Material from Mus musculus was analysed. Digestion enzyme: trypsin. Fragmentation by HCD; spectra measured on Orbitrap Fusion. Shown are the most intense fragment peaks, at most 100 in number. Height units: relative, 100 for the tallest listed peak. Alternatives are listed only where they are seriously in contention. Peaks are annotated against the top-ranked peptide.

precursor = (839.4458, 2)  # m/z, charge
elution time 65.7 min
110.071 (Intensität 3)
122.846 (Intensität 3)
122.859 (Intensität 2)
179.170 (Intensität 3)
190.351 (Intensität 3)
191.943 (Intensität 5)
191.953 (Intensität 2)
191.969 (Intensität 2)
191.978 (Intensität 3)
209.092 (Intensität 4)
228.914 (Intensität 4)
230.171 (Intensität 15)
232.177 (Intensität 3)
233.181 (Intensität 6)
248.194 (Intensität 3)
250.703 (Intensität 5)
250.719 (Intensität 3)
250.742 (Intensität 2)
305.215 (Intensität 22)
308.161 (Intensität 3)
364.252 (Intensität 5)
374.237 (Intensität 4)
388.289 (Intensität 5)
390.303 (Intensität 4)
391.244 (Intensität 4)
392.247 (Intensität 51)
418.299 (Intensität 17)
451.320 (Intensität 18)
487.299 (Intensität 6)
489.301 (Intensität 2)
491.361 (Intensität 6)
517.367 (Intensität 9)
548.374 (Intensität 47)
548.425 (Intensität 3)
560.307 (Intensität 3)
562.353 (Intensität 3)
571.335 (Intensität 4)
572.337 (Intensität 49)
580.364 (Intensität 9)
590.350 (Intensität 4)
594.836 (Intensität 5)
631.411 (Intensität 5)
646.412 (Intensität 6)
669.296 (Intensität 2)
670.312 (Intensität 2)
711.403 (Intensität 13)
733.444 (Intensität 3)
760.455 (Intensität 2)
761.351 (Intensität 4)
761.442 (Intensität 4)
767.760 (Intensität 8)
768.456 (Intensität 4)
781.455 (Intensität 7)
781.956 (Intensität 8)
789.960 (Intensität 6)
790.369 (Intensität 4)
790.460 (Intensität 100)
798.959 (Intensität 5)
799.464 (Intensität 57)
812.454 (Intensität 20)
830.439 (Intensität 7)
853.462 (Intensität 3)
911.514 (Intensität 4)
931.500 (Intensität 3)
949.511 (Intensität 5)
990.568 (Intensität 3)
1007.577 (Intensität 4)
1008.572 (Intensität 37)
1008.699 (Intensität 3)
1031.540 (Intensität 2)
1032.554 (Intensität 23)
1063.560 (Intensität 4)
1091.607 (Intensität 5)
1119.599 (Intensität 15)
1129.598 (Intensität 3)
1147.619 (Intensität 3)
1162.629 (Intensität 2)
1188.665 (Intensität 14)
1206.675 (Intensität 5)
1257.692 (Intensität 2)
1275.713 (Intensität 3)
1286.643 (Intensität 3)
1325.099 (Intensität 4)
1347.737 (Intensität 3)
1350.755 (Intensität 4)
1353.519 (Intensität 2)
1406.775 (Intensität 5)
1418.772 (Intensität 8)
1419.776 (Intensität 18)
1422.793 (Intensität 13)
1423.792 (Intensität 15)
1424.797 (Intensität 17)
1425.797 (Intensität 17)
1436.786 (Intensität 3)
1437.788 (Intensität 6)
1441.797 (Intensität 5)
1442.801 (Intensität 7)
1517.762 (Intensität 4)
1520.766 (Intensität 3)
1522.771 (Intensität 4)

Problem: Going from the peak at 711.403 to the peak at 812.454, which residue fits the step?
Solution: The distance between the peaks is 101.051, which fits the residue mass of threonine (T), 101.048.

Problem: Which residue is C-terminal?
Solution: Lysine (K)

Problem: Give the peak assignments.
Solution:
y1 +K[TMTpro] 451.320
y2 +E 580.364
y3 +M 711.403
y4 +T 812.454
y5 +V 911.514
y6 +P 1008.572
y8 +PT[Phospho] 1286.643
b1 +[TMTpro]-S 392.247
b2 +P 489.301
b3 +T[Phospho] 670.312
y2-H2O 562.353
y6-H2O 990.568
y7-H3PO4 1091.607
y8-H3PO4 1188.665
y8-H3PO4++ 594.836
b3-H3PO4 572.337
b5-H3PO4 768.456
b8-H3PO4 1129.598
a1 364.252
parent-H3PO4++ 790.460
parent-H2O++ 830.439
tag ion 305.215

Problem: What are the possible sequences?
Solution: [TMTpro]-SPT[Phospho]PVTMEK[TMTpro]
Estimated probability: 0.99

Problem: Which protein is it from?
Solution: Transmembrane protein 100 (Tmem100, Q9CQG9), residues 15 to 23.